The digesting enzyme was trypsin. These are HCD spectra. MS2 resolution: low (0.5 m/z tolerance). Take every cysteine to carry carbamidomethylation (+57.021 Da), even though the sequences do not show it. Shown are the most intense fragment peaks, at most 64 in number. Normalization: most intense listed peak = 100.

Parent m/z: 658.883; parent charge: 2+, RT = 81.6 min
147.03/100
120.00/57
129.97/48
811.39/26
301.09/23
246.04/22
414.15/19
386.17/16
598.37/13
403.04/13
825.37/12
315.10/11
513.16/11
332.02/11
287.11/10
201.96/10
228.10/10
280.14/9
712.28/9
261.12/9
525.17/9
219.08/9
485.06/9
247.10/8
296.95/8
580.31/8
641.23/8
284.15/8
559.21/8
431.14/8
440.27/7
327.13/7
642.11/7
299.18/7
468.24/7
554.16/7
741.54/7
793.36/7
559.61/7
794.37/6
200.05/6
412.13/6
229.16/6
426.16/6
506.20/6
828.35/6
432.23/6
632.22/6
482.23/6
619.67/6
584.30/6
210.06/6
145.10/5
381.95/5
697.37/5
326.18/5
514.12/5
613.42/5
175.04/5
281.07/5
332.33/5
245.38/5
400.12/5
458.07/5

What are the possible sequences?
VSNIVQVALFVQ
Confidence: 99%
Next best: nothing close

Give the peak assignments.
imm. F at 120.00 | y1-NH3 at 129.97 | y1 at 147.03 | y2-H2O at 228.10 | y2 at 246.04 | b3-NH3 at 284.15 | b3 at 301.09 | a4 at 386.17 | b4 at 414.15 | y4 at 506.20 | b5 at 513.16 | y5-H2O at 559.21 | b6 at 641.23 | b8-H2O at 793.36 | b8 at 811.39

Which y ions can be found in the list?
y1, y2 and y4.

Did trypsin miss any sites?
Zero missed sites.